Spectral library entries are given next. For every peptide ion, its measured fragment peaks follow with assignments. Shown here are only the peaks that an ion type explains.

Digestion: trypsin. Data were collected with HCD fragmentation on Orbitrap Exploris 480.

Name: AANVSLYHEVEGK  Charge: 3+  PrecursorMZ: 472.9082
129.102, 21.6 "y1-H2O"
130.087, 10.6 "y1-NH3"
136.076, 25.4 "imm Y"
143.082, 70.6 "b2"
147.114, 13.8 "y1"
173.129, 27.7 "SL-CO internal"
186.089, 29.8 "AN internal"
186.124, 100.0 "y2-H2O"
187.108, 5.4 "y2-NH3"
201.124, 8.3 "SL internal"
204.134, 52.3 "y2"
214.119, 26.4 "NV internal"
257.125, 20.2 "b3"
267.108, 9.0 "HE internal"
301.128, 6.6 "YH internal"
315.168, 10.9 "y3-H2O"
333.177, 13.0 "y3"
348.166, 4.6 "HEV-H2O internal"
349.676, 23.0 "y6++"
366.178, 7.2 "HEV internal"
430.172, 12.8 "YHE internal"
431.209, 24.1 "y7++"
432.247, 11.0 "y4"
487.751, 8.0 "y8++"
495.222, 9.7 "HEVE internal"
501.246, 11.0 "SLYH internal"
529.241, 6.3 "YHEV internal"
531.266, 40.0 "y9++"
543.274, 7.8 "y5-H2O"
561.287, 27.0 "y5"
580.803, 11.9 "y10++"
664.831, 4.4 "y12-NH3++"
680.330, 5.0 "y6-H2O"
698.347, 46.7 "y6"
843.405, 4.9 "y7-H2O"
861.407, 41.5 "y7"
974.495, 15.3 "y8"
1061.527, 46.0 "y9"
Estimated probability: 0.99

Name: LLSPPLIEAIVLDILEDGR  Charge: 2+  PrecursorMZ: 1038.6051
157.097, 6.5 "SP-CO internal"
183.149, 2.9 "PL-CO internal"
185.092, 5.4 "SP internal"
195.113, 1.6 "PP internal"
199.180, 5.5 "a2"
201.123, 1.3 "LS internal"
211.144, 3.9 "PL internal"
227.175, 6.3 "b2"
232.140, 13.6 "y2"
264.134, 1.8 "SPP-H2O internal"
282.145, 3.4 "SPP internal"
296.197, 1.6 "b3-H2O"
308.197, 8.4 "PPL internal"
314.209, 2.4 "b3"
324.226, 1.7 "PLI internal"
347.169, 3.0 "y3"
395.229, 6.0 "LSPP internal"
421.281, 9.2 "PPLI internal"
453.273, 1.6 "PLIE internal"
476.208, 2.3 "y4"
480.319, 1.5 "a5"
490.304, 1.5 "b5-H2O"
508.315, 4.8 "b5"
524.308, 2.4 "PLIEA internal"
550.323, 6.0 "PPLIE internal"
589.294, 3.5 "y5"
603.387, 1.4 "b6-H2O"
702.378, 10.7 "y6"
817.405, 8.6 "y7"
872.997, 1.3 "y16-H2O++"
882.002, 100.0 "y16++"
930.488, 13.3 "y8"
1029.557, 20.5 "y9"
1142.640, 14.2 "y10"
1213.678, 18.7 "y11"
1324.699, 2.0 "y12-H2O"
1342.721, 36.7 "y12"
1455.806, 18.1 "y13"
1568.890, 6.2 "y14"
1665.947, 23.2 "y15"
1763.005, 6.9 "y16"
1850.026, 3.6 "y17"
Estimated probability: 0.99

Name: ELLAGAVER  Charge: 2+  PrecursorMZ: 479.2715
129.066, 5.4 "AG internal"
157.134, 15.6 "LA-CO internal"
158.093, 5.5 "y1-NH3"
175.119, 35.4 "y1"
185.129, 11.9 "LA internal"
201.123, 79.5 "VE-CO internal"
215.139, 100.0 "a2"
225.123, 11.4 "b2-H2O"
228.135, 6.3 "GAV internal"
229.118, 40.7 "VE internal"
243.134, 56.0 "b2"
287.136, 9.6 "y2-NH3"
304.163, 6.1 "y2"
338.206, 14.3 "b3-H2O"
356.218, 5.2 "b3"
386.202, 4.9 "y3-NH3"
403.230, 10.4 "y3"
474.266, 9.9 "y4"
514.262, 5.3 "y5-NH3"
531.289, 77.8 "y5"
584.321, 5.4 "y6-H2O"
602.324, 95.6 "y6"
715.410, 58.2 "y7"
Estimated probability: 0.99